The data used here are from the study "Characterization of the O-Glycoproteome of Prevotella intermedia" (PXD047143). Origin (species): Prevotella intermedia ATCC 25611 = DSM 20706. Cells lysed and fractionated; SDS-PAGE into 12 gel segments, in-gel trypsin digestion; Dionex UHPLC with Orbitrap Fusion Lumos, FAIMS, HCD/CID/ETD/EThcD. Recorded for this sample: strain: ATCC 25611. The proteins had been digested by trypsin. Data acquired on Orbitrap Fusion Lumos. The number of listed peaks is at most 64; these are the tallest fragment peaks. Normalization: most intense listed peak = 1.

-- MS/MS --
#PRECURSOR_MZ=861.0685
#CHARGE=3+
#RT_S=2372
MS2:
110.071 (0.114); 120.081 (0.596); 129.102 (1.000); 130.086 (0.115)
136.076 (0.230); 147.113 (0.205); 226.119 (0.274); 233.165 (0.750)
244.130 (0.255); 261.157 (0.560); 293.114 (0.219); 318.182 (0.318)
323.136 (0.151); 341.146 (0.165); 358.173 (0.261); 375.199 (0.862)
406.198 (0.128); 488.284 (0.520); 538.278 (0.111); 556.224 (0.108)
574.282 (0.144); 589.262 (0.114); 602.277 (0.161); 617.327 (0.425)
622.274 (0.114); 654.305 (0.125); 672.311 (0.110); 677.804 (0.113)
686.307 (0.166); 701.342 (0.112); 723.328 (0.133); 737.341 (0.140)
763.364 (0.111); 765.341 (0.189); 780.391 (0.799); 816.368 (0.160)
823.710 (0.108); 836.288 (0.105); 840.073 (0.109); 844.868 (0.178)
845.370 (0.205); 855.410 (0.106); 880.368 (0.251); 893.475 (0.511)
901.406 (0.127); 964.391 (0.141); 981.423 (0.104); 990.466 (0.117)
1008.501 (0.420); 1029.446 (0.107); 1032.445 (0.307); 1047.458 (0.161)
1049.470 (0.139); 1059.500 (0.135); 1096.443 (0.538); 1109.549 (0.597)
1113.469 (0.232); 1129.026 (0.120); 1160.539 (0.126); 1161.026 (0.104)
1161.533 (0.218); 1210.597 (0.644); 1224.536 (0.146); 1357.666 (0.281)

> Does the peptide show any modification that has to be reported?
Yes, the peptide has oxidation on M4.

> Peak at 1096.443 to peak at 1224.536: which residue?
The gap equals 128.093 and corresponds to lysine (K), which has a residue mass of 128.095.

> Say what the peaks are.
{"imm. H": 110.07, "imm. F": 120.08, "y1-H2O+": 129.10, "y1-NH3+": 130.09, "imm. Y": 136.08, "y1+": 147.11, "a2+": 233.17, "y2-NH3+": 244.13, "b2+": 261.16, "internal-YE": 293.11, "b3+": 318.18, "y3-NH3+": 358.17, "y3+": 375.20, "internal-LYE": 406.20, "y4+": 488.28, "b5-CH4SO+": 538.28, "a5+": 574.28, "b5+": 602.28, "y5+": 617.33, "b11++": 686.31, "b6-CH4SO+": 701.34, "a6+": 737.34, "y6-NH3+": 763.36, "b6+": 765.34, "y6+": 780.39, "b7-CH4SO+": 816.37, "b14++": 844.87, "b14++ M+1": 845.37, "b7+": 880.37, "y7+": 893.48, "b15++": 901.41, "b8+": 981.42, "y16++": 990.47, "y8+": 1008.50, "b9-CH4SO+": 1032.45, "b17++": 1047.46, "b9+": 1096.44, "y9+": 1109.55, "b10-CH4SO+": 1160.54, "b19++": 1161.03, "b19++ M+1": 1161.53, "y10+": 1210.60, "b10+": 1224.54, "y11+": 1357.67}

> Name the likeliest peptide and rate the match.
IFGM(+15.99)HYDTDKFTTDLYEINNK, probability 0.99

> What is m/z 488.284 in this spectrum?
The signal at m/z 488.284 is annotated y4+: the last 4 residues (INNK), charge 1+.

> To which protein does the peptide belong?
Fibronectin type-III domain-containing protein (CTM50_10130, A0A2D3NDB9), residues 151 to 171; it is shared, with other genes numbering 6.

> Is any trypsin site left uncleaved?
1, after K10.

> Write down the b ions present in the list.
b2, b3, b5, b6, b7, b8, b9, b10, b11, b14, b15, b17 and b19.